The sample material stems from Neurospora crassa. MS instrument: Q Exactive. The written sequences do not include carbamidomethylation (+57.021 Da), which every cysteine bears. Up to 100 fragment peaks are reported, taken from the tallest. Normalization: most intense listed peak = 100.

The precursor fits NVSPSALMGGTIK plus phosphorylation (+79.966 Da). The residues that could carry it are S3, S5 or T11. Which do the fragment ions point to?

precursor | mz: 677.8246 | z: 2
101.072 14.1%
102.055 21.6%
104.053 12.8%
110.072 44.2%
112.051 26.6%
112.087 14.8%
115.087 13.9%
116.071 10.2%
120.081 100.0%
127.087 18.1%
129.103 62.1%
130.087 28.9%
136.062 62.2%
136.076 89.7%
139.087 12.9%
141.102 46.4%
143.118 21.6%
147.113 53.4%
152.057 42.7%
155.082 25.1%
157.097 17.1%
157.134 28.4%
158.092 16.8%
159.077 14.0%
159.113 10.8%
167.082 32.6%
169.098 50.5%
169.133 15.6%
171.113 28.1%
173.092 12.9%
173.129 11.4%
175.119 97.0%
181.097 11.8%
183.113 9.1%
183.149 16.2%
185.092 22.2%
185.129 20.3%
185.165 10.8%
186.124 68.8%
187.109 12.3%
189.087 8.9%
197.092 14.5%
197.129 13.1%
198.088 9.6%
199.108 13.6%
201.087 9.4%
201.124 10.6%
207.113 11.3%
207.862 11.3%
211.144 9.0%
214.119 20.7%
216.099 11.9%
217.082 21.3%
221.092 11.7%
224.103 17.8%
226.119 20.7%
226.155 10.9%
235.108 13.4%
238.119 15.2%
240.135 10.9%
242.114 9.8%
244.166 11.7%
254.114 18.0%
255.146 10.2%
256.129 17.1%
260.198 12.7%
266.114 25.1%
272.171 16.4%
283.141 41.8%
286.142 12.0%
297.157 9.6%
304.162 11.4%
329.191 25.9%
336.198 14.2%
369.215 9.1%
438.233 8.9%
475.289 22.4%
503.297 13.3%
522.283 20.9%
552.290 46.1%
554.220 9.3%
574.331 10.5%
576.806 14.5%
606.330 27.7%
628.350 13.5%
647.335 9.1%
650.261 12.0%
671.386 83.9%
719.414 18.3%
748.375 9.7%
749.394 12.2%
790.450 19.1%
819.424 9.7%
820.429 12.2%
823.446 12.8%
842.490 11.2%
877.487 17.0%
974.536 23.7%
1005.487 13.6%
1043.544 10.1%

The peptide is NVS(ph)PSALMGGTIK, with the modification on S3. For y9 at 877.487 and y10 at 974.536, S3 gives a match and placement on S5 gives none. There is a fit between y5 at 475.289, y6 at 606.330 and y10 at 974.536 and S3, and none between y5 at 475.289, y6 at 606.330 and y10 at 974.536 and T11.

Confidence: 99%
Peaks accounted for: 104.053 immonium M, 129.103 y1-H2O, 130.087 y1-NH3, 147.113 y1, 186.124 a2, 197.092 b2-NH3, 214.119 b2, 260.198 y2, 283.141 b3-H3PO4, 475.289 y5, 522.283 y11-H3PO4^2+, 606.330 y6, 719.414 y7, 790.450 y8, 877.487 y9, 974.536 y10